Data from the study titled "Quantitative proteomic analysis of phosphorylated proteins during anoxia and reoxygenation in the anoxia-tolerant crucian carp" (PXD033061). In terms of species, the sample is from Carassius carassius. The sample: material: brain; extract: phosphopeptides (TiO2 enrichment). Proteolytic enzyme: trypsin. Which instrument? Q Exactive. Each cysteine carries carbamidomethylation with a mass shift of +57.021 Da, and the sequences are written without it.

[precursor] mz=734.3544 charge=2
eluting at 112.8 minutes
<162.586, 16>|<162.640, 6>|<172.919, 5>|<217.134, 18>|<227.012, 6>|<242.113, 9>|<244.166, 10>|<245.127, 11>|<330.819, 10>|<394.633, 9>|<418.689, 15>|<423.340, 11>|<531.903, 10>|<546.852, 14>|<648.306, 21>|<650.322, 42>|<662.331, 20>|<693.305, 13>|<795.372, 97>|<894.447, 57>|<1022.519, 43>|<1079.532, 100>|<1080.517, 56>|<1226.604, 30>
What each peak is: int(PF-CO) = 217.134 | b3 = 242.113 | int(PF) = 245.127 | y5 = 648.306 | y11(2+) = 662.331 | y6 = 795.372 | y7 = 894.447 | y8 = 1022.519 | y9 = 1079.532 | y10 = 1226.604
ID: SGPFGQVFRPDNF
Certainty: firm
Elemental formula: C68H94N18O19 | Calculated mass: 1466.6943 Da | Mass error: -0.0 ppm | Backbone bonds with an ion: 7 of 12 | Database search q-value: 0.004 | Neutral mass: 1466.694 Da | Termini: one end was not made by the enzyme | Residues whose order the peaks leave open: S1-G2, R9-F13